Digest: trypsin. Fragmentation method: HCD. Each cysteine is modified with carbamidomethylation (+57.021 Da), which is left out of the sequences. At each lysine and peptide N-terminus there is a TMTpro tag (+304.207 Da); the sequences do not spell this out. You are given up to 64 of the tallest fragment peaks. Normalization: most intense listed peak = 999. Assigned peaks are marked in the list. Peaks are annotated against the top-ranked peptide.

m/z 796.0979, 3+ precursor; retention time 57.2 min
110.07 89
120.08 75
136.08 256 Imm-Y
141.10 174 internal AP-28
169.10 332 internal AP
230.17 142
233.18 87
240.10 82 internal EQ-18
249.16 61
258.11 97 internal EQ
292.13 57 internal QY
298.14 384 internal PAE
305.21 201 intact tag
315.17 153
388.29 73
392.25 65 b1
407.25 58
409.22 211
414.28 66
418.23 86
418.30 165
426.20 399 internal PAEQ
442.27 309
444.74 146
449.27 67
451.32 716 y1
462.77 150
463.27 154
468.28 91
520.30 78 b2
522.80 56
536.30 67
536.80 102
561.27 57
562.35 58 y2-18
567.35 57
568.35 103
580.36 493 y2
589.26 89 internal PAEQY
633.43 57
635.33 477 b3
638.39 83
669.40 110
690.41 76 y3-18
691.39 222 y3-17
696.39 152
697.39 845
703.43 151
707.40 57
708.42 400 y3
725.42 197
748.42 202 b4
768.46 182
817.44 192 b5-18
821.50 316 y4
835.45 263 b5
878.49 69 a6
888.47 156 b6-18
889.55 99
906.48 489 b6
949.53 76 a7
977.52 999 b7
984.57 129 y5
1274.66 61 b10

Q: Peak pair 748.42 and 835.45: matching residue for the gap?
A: The gap amounts to 87.03; the matching residue is serine (S) at residue mass 87.03.

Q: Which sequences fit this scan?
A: SQDLSAAPAEQYLQEK
Assignment confidence: very strong, 99%

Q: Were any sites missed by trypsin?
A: None were missed.

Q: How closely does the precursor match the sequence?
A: Taking 796.0964 as the calculated m/z, the error equals +1.9 ppm.

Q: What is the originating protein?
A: F-box only protein 11 (FBXO11, Q86XK2), residues 143 to 158.

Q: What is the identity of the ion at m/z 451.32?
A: The peak at m/z 451.32 comes from y1, that is, the last residue (K), charge 1+.